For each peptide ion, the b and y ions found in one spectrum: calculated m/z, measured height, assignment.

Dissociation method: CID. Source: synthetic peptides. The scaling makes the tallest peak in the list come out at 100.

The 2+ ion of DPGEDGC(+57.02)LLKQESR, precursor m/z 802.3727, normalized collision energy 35
262.151 1 y2
270.108 1 b3
391.194 1 y3
399.151 2 b4
437.261 1 y7++
514.178 2 b5
517.277 1 y8++
519.252 2 y4
543.250 1 b10++
545.787 2 y9++
571.199 1 b6
603.301 2 y10++
607.280 1 b11++
647.347 3 y5
667.822 1 y11++
671.801 1 b12++
696.333 5 y12++
715.317 1 b13++
731.230 1 b7
744.859 100 y13++
760.431 2 y6
844.314 1 b8
873.515 1 y7
957.398 1 b9
1033.546 1 y8
1085.493 1 b10
1090.567 5 y9
1205.594 1 y10
1213.552 1 b11
1334.637 1 y11
1342.594 1 b12
1391.658 1 y12
1429.626 1 b13

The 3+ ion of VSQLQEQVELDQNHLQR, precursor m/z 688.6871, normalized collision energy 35
277.164 1 y4++
303.178 1 y2
315.166 5 b3
334.185 1 y5++
398.215 2 y6++
416.262 2 y3
428.250 9 b4
455.728 5 y7++
512.270 8 y8++
553.320 4 y4
556.309 8 b5
576.791 16 y9++
667.363 8 y5
690.355 1 y11++
795.422 3 y6
813.410 2 b7
818.906 100 y13++
824.900 2 b14++
881.442 2 b15++
910.449 10 y7
912.479 3 b8
1023.533 1 y8
1041.521 2 b9
1152.576 1 y9
1154.605 1 b10
1251.644 1 y10
1269.632 1 b11

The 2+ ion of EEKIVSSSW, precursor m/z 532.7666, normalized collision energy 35
205.097 32 y1
259.092 2 b2
292.129 31 y2
300.174 1 b5++
379.161 18 y3
387.187 1 b3
387.206 1 b7++
403.724 1 y7++
466.193 100 y4
468.245 1 y8++
500.271 6 b4
565.262 23 y5
599.340 19 b5
678.346 7 y6
686.372 4 b6
773.404 4 b7
806.441 12 y7
860.436 11 b8
935.483 1 y8

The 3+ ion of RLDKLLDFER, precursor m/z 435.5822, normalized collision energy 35
152.584 1 y2++
175.119 8 y1
193.113 1 b3++
226.119 2 y3++
257.161 1 b4++
270.192 3 b2
283.632 1 y4++
313.703 24 b5++
340.174 7 y5++
370.245 24 b6++
385.219 19 b3
396.716 4 y6++
427.758 21 b7++
451.230 49 y3
460.764 5 y7++
501.293 1 b8++
513.314 43 b4
518.277 1 y8++
566.257 100 y4
574.819 5 y9++
626.398 14 b5
679.341 52 y5
739.482 1 b6
792.425 5 y6
854.509 1 b7
920.520 1 y7
1001.578 1 b8
1035.547 1 y8
1148.631 1 y9

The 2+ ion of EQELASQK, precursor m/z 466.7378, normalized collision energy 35
147.113 4 y1
217.124 1 y4++
258.108 6 b2
273.666 1 y5++
275.171 6 y2
338.187 4 y6++
362.203 88 y3
387.151 3 b3
402.217 7 y7++
433.241 100 y4
500.235 1 b4
546.325 23 y5
571.272 4 b5
658.304 2 b6
675.367 22 y6
786.363 3 b7
803.426 2 y7

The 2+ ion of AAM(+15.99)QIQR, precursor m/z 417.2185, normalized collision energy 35
143.081 1 b2
175.119 31 y1
290.117 5 b3
303.178 33 y2
346.181 100 y5++
381.700 32 y6++
531.260 22 b5
544.320 26 y4
659.318 14 b6
691.356 21 y5

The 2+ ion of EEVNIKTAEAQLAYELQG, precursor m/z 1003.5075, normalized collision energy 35
317.182 6 y3
358.161 2 b3
446.225 10 y4
472.204 3 b4
543.277 2 b10++
585.288 16 b5
607.307 4 b11++
609.288 24 y5
663.849 4 b12++
680.325 18 y6
699.367 9 b13++
711.367 1 y13++
713.383 4 b6
767.909 1 y14++
780.899 10 b14++
793.409 31 y7
814.430 11 b7
824.931 6 y15++
845.420 54 b15++
874.465 7 y16++
885.468 21 b8
901.962 62 b16++
921.468 34 y8
938.986 4 y17++
965.991 100 b17++
992.505 15 y9
1014.510 18 b9
1085.547 33 b10
1121.547 12 y10
1192.584 5 y11
1213.606 46 b11
1293.632 8 y12
1326.690 54 b12
1397.727 67 b13
1421.727 25 y13
1534.811 3 y14
1560.790 52 b14
1648.854 4 y15
1689.833 28 b15
1747.922 1 y16
1802.917 20 b16

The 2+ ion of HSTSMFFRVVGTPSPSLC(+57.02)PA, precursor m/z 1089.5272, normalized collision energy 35
347.138 7 y3
413.178 3 b4
460.222 1 y4
544.218 2 b5
547.254 1 y5
625.311 3 b11++
644.307 26 y6
670.853 1 y13++
691.287 3 b6
724.361 3 b13++
731.339 4 y7
744.387 5 y14++
767.877 3 b14++
816.404 5 b15++
817.922 3 y15++
828.392 72 y8
838.355 4 b7
859.920 5 b16++
883.442 4 y16++
916.462 15 b17++
929.440 20 y9
977.482 2 y18++
986.461 47 y10
994.456 20 b8
1093.525 2 b9
1184.598 5 y12
1192.593 100 b10
1249.615 26 b11
1340.699 11 y13
1350.662 77 b12
1447.715 3 b13
1487.767 11 y14
1534.747 21 b14
1631.800 3 b15
1634.836 5 y15
1718.832 1 b16
1765.876 1 y16
1831.916 15 b17
1852.908 2 y17
1953.956 7 y18

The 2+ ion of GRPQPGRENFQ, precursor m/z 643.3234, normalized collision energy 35
214.130 17 b2
268.651 1 b5++
294.145 7 y2
297.161 1 b6++
311.183 3 b3
347.169 1 y5++
375.212 9 b7++
375.680 9 y6++
408.188 1 y3
424.206 3 y7++
439.241 21 b4
439.733 19 b8++
488.236 6 y8++
496.755 24 b9++
536.762 26 y9++
537.230 26 y4
570.289 44 b10++
593.315 4 b6
614.813 7 y10++
693.331 1 y5
749.417 1 b7
750.353 5 y6
847.406 61 y7
878.459 1 b8
975.464 13 y8
992.502 1 b9
1072.517 100 y9
1139.570 1 b10

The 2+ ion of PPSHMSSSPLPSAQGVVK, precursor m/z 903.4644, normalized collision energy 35
282.145 2 b3
402.271 10 y4
419.204 7 b4
449.771 1 y9++
454.700 3 b9++
511.242 1 b10++
530.330 10 y5
550.244 11 b5
585.330 1 y12++
601.367 4 y6
603.285 1 b12++
637.276 9 b6
688.399 10 y7
694.366 11 y14++
702.832 7 b14++
724.308 14 b7
731.343 64 b15++
762.896 40 y15++
780.877 20 b16++
785.452 67 y8
806.412 12 y16++
811.340 26 b8
830.412 16 b17++
854.938 26 y17++
908.393 1 b9
995.588 44 y10
1021.477 100 b10
1082.620 21 y11
1118.530 2 b11
1169.652 19 y12
1205.562 3 b12
1256.684 29 y13
1276.599 23 b13
1387.725 20 y14
1404.658 8 b14
1524.784 2 y15
1560.748 15 b16
1611.816 3 y16
1659.816 3 b17

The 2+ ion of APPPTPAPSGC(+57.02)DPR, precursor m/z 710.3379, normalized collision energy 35
266.150 1 b3
272.172 65 y2
363.203 1 b4
387.199 1 y3
394.671 1 y7++
430.190 1 y8++
464.250 3 b5
529.240 1 y10++
547.229 1 y4
561.303 1 b6
577.767 1 y11++
604.251 1 y5
626.293 42 y12++
632.340 3 b7
674.819 12 y13++
729.393 1 b8
788.336 3 y7
816.425 1 b9
859.373 1 y8
873.446 1 b10
956.425 8 y9
1033.477 1 b11
1057.473 1 y10
1148.504 100 b12
1154.526 6 y11
1245.557 1 b13
1251.579 15 y12
1348.631 1 y13